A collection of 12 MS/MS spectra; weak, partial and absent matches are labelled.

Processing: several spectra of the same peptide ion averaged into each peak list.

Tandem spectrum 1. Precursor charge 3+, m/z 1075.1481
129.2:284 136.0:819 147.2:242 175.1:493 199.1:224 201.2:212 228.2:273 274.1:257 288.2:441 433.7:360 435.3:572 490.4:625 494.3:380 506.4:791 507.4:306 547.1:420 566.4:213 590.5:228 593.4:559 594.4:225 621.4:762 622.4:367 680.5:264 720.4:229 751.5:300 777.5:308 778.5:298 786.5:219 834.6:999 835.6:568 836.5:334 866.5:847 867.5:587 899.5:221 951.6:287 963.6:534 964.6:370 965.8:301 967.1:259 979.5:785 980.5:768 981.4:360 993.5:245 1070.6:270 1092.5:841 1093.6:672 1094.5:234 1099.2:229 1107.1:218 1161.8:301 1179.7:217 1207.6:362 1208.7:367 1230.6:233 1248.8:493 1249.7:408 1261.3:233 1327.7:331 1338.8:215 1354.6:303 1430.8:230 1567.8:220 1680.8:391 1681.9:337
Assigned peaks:
y1 +R 175.1
y2 +L 288.2
y3 +F 435.3
y4 +A 506.4
y5 +D 621.4
y6 +V 720.4
y7 +G 777.5
y8 +G 834.6
y9 +E 963.6
y10 +E 1092.5
y11 +D 1207.6
b5 494.3
b6 +V 593.4
b7 +S 680.5
b8 +A 751.5
b9 +D 866.5
b9^2+ 433.7
b10^2+ +L 490.4
b12 +LS 1179.7
b12^2+ 590.5
a10 951.6
b11^2+ or y10^2+ 547.1
b10 or y17^2+ 979.5
imm Y 136.0
y4 isotope 507.4
b6 isotope 594.4
y5 isotope 622.4
y8 isotope 835.6
b9 isotope 867.5
y9 isotope 964.6
y10 isotope 1093.6
Best candidate: HGNGQVSADLLSSYIN[Deamidated]DDEDEEGGVDAFLR
Assignment confidence: 98%
Alternative assignments: -

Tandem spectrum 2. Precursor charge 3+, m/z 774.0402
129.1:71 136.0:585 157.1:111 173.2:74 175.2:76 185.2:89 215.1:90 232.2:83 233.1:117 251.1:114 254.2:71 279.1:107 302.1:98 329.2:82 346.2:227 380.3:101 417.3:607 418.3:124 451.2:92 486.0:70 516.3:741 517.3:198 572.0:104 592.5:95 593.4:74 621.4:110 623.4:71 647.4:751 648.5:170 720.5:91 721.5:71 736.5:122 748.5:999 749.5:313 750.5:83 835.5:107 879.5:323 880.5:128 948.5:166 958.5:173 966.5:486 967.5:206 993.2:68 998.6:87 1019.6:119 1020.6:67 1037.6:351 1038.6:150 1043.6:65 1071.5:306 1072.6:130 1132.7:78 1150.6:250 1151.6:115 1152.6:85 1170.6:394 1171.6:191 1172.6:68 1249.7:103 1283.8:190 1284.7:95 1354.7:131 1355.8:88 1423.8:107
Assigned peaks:
y1 +R 175.2
y2 +G 232.2
y3 +N 346.2
y4 +A 417.3
y5 +V 516.3
y6 +M 647.4
y7 +T 748.5
y8 +M 879.5
y9 +S 966.5
y10 +A 1037.6
y11 +L 1150.6
y12 +V 1249.7
y19^2+ 993.2
b2 +GD 173.2
b4 +YD 451.2
b9 958.5
b10 +L 1071.5
b11 +V 1170.6
b12 +L 1283.8
b13 +A 1354.7
y1-H2O 157.1
y2-NH3 215.1
y3-NH3 329.2
y9-H2O 948.5
a10 1043.6
imm Y 136.0
y4 isotope 418.3
y5 isotope 517.3
y6 isotope 648.5
y7 isotope 749.5
y8 isotope 880.5
y9 isotope 967.5
y10 isotope 1038.6
b10 isotope 1072.6
y11 isotope 1151.6
b11 isotope 1171.6
b12 isotope 1284.7
b13 isotope 1355.8
Best candidate: GDYDGALEHLVLASMTMVANGR
Assignment confidence: 99%
Alternative assignments: -

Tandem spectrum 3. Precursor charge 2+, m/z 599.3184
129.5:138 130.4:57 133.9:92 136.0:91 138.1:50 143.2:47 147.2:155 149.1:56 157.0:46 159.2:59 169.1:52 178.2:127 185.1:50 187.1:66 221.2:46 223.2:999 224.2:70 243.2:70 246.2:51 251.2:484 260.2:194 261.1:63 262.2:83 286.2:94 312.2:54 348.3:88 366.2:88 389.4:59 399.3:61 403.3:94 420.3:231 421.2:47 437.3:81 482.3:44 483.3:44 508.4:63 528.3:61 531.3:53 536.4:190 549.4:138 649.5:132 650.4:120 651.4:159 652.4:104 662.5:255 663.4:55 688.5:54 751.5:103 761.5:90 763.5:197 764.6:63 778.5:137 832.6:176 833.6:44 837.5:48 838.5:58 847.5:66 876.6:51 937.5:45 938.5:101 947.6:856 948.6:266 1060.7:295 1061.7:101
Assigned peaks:
y1 +K 147.2
y2 +L 260.2
y3 +C[Carbamidomethyl] 420.3
y4 +E 549.4
y5 +L 662.5
y6 +V 761.5
y7 +A 832.6
y8 +D 947.6
y9 +I 1060.7
b2 +HI 251.2
b3 +D 366.2
b4 +A 437.3
b5 +V 536.4
b6 +L 649.5
b7 +E 778.5
b8 +C[Carbamidomethyl] 938.5
y2-NH3 243.2
y3-NH3 403.3
y4-H2O 531.3
b3-H2O 348.3
a2 223.2
a5 508.4
y3 isotope 421.2
y5 isotope 663.4
y7 isotope 833.6
y8 isotope 948.6
y9 isotope 1061.7
Best candidate: HIDAVLEC[Carbamidomethyl]LK
Assignment confidence: 99%
Alternative assignments: -

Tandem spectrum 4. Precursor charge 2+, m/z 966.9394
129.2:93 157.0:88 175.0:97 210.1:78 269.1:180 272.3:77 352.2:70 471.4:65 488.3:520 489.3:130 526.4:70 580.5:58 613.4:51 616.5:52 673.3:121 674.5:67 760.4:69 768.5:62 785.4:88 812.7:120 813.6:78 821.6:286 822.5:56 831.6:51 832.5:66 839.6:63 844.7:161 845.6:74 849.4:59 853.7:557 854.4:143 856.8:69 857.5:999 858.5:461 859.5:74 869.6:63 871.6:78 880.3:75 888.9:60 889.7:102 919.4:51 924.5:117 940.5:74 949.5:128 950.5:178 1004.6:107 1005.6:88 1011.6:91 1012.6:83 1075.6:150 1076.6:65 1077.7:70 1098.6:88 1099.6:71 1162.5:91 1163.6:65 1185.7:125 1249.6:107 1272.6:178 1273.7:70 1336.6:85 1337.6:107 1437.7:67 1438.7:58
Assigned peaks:
y1 +R 175.0
y4 +PSE 488.3
y6 +GQ 673.3
y7 +S 760.4
y8 +P 857.5
y9 +M[Oxidation] 1004.6
y10 +A 1075.6
y11 +S 1162.5
y12 +S 1249.6
y13 +S 1336.6
y14 +T 1437.7
y17^2+ +PGN 853.7
y18^2+ +A 888.9
b2 +GV 157.0
y17-H2O^2+ 844.7
b3-H2O 210.1
b7-NH3 580.5
a2 129.2
y4 isotope 489.3
y6 isotope 674.5
y11 isotope 1163.6
y14 isotope 1438.7
Best candidate: GVAPGNTSSSAM[Oxidation]PSGQPSER
Assignment confidence: 99%
Alternative assignments: -

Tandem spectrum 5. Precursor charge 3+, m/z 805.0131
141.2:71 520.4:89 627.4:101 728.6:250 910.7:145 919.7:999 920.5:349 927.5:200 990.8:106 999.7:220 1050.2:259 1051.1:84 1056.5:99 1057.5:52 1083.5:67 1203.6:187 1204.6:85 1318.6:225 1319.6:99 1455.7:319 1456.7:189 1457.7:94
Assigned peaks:
y5 627.4
y8 +GDQ 927.5
y9 +E 1056.5
y10 +F 1203.6
y11 +D 1318.6
y12 +H 1455.7
y12^2+ 728.6
y16^2+ 919.7
y17^2+ +C[Carbamidomethyl] 999.7
y18^2+ +T 1050.2
y16-H2O^2+ 910.7
y17-H2O^2+ 990.8
y9 isotope 1057.5
y10 isotope 1204.6
y11 isotope 1319.6
y12 isotope 1456.7
Best candidate: GAGETC[Carbamidomethyl]PTAIHDFEGDQTYSEK
Assignment confidence: 90%
Alternative assignments: -

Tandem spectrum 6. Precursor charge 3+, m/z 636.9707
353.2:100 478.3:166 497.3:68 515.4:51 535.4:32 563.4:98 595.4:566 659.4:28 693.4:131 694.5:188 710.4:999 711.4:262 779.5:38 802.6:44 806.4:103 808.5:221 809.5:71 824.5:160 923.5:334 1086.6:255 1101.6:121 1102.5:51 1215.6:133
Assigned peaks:
y5 595.4
y6 +V 694.5
y7 +N 808.5
y8 +D 923.5
y9 +Y 1086.6
b3 +HNT 353.2
b6 +LDE 710.4
b9 +IYD 1101.6
b10 +N 1215.6
y4-H2O 478.3
b5-H2O 563.4
b6-NH3 693.4
b7-NH3 806.4
b6 isotope 711.4
y7 isotope 809.5
b9 isotope 1102.5
Best candidate: HNTLDEIYDNVVEYGK
Assignment confidence: 90%
Alternative assignments: -

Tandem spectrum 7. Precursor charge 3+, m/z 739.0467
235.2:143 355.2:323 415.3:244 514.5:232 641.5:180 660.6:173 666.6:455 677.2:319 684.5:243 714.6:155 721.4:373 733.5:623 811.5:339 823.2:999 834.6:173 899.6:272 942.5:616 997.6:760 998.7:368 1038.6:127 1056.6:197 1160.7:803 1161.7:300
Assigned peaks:
y7 811.5
y9 +VS 997.6
y10 +Y 1160.7
y15^2+ 823.2
b6 684.5
b9 +SNG 942.5
y18-H2O^3+ 660.6
b10-NH3 1038.6
a4 415.3
p-H2O^3+ 733.5
y9 isotope 998.7
y10 isotope 1161.7
Best candidate: FASHQLSNGLYVSGRPEQPK
Assignment confidence: 90%
Alternative assignments: -

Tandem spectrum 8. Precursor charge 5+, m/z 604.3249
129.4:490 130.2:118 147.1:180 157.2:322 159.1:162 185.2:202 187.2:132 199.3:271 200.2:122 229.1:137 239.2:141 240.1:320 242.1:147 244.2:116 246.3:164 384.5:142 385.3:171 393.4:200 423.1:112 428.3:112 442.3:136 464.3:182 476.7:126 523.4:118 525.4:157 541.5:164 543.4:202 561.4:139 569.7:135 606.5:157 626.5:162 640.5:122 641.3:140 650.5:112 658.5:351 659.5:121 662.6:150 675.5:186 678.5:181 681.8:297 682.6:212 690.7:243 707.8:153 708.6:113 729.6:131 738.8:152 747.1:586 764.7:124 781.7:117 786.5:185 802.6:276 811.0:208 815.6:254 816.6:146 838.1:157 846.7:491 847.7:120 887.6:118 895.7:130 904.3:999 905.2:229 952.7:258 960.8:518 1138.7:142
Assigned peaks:
y1 +K 147.1
y2 +V 246.3
y3 +F 393.4
y4 +A 464.3
y6 +TI 678.5
y7 +H 815.6
y8 +H 952.7
y9 +W 1138.7
y10^2+ +L 626.5
y12^2+ +LQ 747.1
y14^2+ +AQ 846.7
y15^2+ +D 904.3
y16^2+ +L 960.8
b2^2+ +KQ 129.4
b4 +GA 385.3
b5 +G 442.3
b6 +T 543.4
b7 +D 658.5
b8 +Q 786.5
b12^2+ 606.5
b2-H2O 239.2
b2-NH3 240.1
b6-H2O 525.4
y11^2+ or b14-H2O^2+ 690.7
y13^2+ or b16-H2O^2+ 811.0
imm W 159.1
b7 isotope 659.5
y7 isotope 816.6
Best candidate: KQGAGTDQQALLDAQLQLWHHTIAFVK
Assignment confidence: 99%
Alternative assignments: -

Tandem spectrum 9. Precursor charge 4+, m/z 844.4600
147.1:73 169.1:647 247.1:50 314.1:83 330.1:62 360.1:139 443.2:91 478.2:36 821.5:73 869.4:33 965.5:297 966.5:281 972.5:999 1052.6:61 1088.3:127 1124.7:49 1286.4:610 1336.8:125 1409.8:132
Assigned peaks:
y1 +K 147.1
y6^2+ 330.1
y7 +Y 821.5
y9 +GS 965.5
y24^2+ 1286.4
y27^3+ +PFV 972.5
y30^3+ +MTD 1088.3
y3-H2O 314.1
b4-H2O 443.2
Best candidate: IMTDPFVGSLTFVRIYSGKLIAGSYVLNANK
Assignment confidence: 60%
Alternative assignments: -

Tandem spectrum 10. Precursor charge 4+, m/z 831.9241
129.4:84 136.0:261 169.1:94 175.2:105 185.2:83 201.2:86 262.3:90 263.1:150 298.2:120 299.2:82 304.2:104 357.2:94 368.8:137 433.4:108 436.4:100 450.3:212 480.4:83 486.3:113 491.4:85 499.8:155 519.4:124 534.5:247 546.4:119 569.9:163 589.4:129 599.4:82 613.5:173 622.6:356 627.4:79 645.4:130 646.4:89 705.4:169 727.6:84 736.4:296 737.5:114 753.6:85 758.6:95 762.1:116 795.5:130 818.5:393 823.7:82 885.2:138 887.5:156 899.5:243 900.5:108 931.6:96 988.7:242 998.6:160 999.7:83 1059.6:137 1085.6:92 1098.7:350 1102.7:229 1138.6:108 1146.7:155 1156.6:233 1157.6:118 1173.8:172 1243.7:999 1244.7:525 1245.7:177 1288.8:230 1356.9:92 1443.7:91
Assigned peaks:
y1 +R 175.2
y2 +E 304.2
y3 +E 433.4
y4 +I 546.4
y5 +V 645.4
y6 +I 758.6
y7 +E 887.5
y9 +GD 1059.6
y10 +S 1146.7
y11 +P 1243.7
y11^2+ 622.6
y12 +L 1356.9
y13 +S 1443.7
b5 589.4
b6 +F 736.4
b6^2+ 368.8
b7 +Y 899.5
b7^2+ 450.3
b8 +V 998.6
b8^2+ 499.8
b10 +SA 1156.6
b13^2+ +PVT 727.6
b16^2+ +SID 885.2
b10-H2O 1138.6
b15-H2O^2+ 818.5
imm Y 136.0
b6 isotope 737.5
b7 isotope 900.5
b8 isotope 999.7
b10 isotope 1157.6
y11 isotope 1244.7
Best candidate: HHSVQFYVSAPVTSIDLSLPSGDEIVIEER
Assignment confidence: 99%
Alternative assignments: -

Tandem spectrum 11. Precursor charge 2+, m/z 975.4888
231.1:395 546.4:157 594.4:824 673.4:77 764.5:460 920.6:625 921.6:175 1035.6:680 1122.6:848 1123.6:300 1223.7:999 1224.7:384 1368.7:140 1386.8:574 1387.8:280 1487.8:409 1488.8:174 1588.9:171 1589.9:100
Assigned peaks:
y6 594.4
y8 +AV 764.5
y10 +GV 920.6
y11 +N[Deamidated] 1035.6
y12 +S 1122.6
y13 +T 1223.7
y14 +Y 1386.8
y15 +T 1487.8
y16 +T 1588.9
y14-H2O 1368.7
b2-H2O 231.1
b5-H2O 546.4
y10 isotope 921.6
y12 isotope 1123.6
y13 isotope 1224.7
y14 isotope 1387.8
y15 isotope 1488.8
y16 isotope 1589.9
Best candidate: FTLTTYTSN[Deamidated]GVAVTASSTK
Assignment confidence: 99%
Alternative assignments: -

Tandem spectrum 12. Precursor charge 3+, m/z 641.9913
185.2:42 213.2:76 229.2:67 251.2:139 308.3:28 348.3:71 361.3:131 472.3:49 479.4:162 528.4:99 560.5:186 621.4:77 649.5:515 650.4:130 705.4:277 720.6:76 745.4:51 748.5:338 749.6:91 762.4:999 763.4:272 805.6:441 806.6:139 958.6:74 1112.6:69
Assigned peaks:
y3 +DAR 361.3
y7 705.4
y8 +G 762.4
b2 +HL 251.2
b4 +DL 479.4
b6 +VA 649.5
b7 +V 748.5
b8 +G 805.6
y2-NH3 229.2
y8-NH3 745.4
b3-H2O 348.3
a6 621.4
a7 720.6
y11^2+ or b5-H2O 560.5
b6 isotope 650.4
b7 isotope 749.6
y8 isotope 763.4
b8 isotope 806.6
Best candidate: HLDLVAVGPM[Oxidation]LGASADDAR
Assignment confidence: 90%
Alternative assignments: -

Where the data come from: Species: Zea mays. The spectra were recorded with HCD fragmentation. Low-resolution MS/MS; allow 0.5 m/z on fragment masses.